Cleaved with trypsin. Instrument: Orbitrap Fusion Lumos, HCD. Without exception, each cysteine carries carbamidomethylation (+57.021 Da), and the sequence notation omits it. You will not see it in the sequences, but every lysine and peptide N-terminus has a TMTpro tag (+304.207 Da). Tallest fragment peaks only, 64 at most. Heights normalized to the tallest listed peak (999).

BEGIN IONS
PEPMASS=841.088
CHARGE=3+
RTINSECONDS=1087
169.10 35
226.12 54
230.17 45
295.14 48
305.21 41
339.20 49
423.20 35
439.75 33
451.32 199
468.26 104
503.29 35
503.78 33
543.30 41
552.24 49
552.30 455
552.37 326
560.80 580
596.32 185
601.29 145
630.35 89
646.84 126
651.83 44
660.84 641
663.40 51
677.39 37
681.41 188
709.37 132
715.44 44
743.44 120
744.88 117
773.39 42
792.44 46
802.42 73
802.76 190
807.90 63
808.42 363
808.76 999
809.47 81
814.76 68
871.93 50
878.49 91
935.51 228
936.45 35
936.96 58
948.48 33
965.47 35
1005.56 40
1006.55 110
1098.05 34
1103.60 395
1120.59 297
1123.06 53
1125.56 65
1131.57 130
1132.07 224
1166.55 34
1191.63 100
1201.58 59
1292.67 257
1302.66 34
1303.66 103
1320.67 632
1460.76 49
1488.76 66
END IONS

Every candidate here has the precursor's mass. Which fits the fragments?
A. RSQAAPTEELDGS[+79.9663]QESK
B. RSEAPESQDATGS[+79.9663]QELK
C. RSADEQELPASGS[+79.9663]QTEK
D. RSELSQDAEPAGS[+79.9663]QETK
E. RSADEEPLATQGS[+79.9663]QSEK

Selected: D, RSELSQDAEPAGS[+79.9663]QETK.

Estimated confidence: very high
Identified fragments: PA internal (169.10); PAG internal (226.12); intact tag (305.21); b3++ (339.20); y5-H3PO4++ (439.75); y1+ (451.32); y6-H3PO4++ (468.26); b6++ (503.29); y7-H3PO4++ (503.78); y8-H3PO4++ (552.30); y2+ (552.37); b7++ (560.80); b8++ (596.32); y8++ (601.29); b9-H2O++ (651.83); b9++ (660.84); y3-H2O+ (663.40); b3+ (677.39); y3+ (681.41); b10++ (709.37); b11++ (744.88); b12++ (773.39); y4-NH3+ (792.44); b13-H3PO4++ (807.90); prec-H3PO4+++ (808.42); prec-H3PO4+++ isotope (808.76); y4+ (809.47); b14-H3PO4++ (871.93); y5-H3PO4+ (878.49); y6-H3PO4+ (935.51); b15-H3PO4++ (936.45); b15-H3PO4++ isotope (936.96); b6+ (1005.56); y7-H3PO4+ (1006.55); y8-H3PO4+ (1103.60); b7+ (1120.59); b8+ (1191.63); y8+ (1201.58); a9+ (1292.67); b9-H2O+ (1302.66); b9+ (1320.67); a11+ (1460.76); b11+ (1488.76)